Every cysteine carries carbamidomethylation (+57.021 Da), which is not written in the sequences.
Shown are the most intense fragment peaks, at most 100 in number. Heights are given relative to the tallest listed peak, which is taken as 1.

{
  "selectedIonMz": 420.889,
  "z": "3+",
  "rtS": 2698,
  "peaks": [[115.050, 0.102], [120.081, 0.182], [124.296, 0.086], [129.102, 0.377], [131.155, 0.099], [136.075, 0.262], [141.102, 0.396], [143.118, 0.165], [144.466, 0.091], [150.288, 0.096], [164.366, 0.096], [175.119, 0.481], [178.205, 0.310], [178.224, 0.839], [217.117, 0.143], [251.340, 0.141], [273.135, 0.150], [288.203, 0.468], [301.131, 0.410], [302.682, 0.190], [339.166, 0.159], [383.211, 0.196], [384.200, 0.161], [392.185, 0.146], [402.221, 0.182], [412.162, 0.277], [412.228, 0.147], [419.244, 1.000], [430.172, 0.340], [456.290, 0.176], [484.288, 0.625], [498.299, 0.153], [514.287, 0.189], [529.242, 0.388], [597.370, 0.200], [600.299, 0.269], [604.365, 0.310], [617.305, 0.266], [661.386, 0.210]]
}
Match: HYEVAK[GG]MLR (99%)
Calculated monoisotopic mass: 1259.6445 Da; Explained intensity: 41%; Backbone bonds with an ion: 7 of 8; From protein: PDZ domain-containing protein GIPC3 (GIPC3, Q8TF64); Residues: 170-178; Taxon: Homo sapiens; Measured neutral mass: 1259.645 Da
Peaks accounted for: y3 at 419.24, y1 at 175.12, y2 at 288.20, b2 at 301.13, b4 at 529.24, b3 at 430.17, b3-H2O at 412.16, imm. Y at 136.08, y4 at 661.39, y3-NH3 at 402.22, a2 at 273.14, internal YEV at 392.19

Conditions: Source species: Homo sapiens. Sample details: strain: HEK293T; material: cells; genotype: mysterin RING finger mutant (H4014N) overexpression; extract: K-ε-GG ubiquitin remnant peptide enrichment. The enzyme used for digestion was trypsin. MS/MS on Orbitrap Fusion Lumos, fragmentation by HCD.